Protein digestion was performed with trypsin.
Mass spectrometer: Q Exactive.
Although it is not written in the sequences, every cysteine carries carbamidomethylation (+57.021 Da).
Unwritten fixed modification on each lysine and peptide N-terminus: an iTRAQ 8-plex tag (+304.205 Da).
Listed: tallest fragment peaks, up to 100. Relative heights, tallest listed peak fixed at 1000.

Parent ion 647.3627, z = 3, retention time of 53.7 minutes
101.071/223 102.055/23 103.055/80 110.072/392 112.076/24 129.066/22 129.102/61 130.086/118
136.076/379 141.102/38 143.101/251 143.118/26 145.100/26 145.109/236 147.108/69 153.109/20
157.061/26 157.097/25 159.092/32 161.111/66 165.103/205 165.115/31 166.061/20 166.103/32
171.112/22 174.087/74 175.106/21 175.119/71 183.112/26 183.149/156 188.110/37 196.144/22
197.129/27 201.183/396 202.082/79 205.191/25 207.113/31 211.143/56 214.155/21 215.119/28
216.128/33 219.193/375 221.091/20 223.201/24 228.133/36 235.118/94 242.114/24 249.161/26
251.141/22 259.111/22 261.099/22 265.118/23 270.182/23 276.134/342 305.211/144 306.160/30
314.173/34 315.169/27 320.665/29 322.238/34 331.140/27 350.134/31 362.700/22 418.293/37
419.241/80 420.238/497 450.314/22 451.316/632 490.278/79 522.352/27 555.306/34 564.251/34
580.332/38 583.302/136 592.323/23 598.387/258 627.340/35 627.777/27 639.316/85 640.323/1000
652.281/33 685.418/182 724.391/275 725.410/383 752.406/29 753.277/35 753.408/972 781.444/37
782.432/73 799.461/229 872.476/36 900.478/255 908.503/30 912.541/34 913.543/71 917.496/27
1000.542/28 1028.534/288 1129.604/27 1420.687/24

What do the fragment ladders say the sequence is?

The neutral mass is 1939.066 Da for the 3+ precursor at m/z 647.3627.

y series, C-terminal end first, starting from the mass of water plus a proton (19.018):
y1 451.316: +432.298 = K(+304.21)
y2 598.387: +147.071 = F
y3 685.418: +87.031 = S
y4 799.461: +114.043 = N
y5 912.541: +113.080 = L/I
Last y ion to whole peptide (MH+): 1027.53 = an unresolved gap

b series, N-terminal residue first, counted from a proton (1.007):
b1 420.238: +419.231 = D with the terminal +304.21
b2 583.302: +163.064 = Y
b3 640.323: +57.021 = G
b4 753.408: +113.085 = L/I
b5 900.478: +147.070 = F
b6 1028.534: +128.056 = Q

DYGIFQINSFK matches; calculated mass 1939.066 Da. The ladders do not distinguish L from I.

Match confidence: 0.99
Peak labels: 451.316 [y1], 598.387 [y2], 685.418 [y3], 799.461 [y4], 912.541 [y5], 420.238 [b1], 583.302 [b2], 640.323 [b3], 753.408 [b4], 900.478 [b5], 1028.534 [b6], 781.444 [y4-H2O], 782.432 [y4-NH3], 752.406 [y10-NH3 2+], 555.306 [a2], 725.410 [a4], 872.476 [a5], 1000.542 [a6], 143.118 [internal GI-CO], 171.112 [internal GI], 174.087 [internal NS-CO], 202.082 [internal NS], 221.091 [internal YG], 228.133 [internal IN], 276.134 [internal FQ], 315.169 [internal INS], 101.071 [immonium Q], 136.076 [immonium Y], 305.211 [intact tag]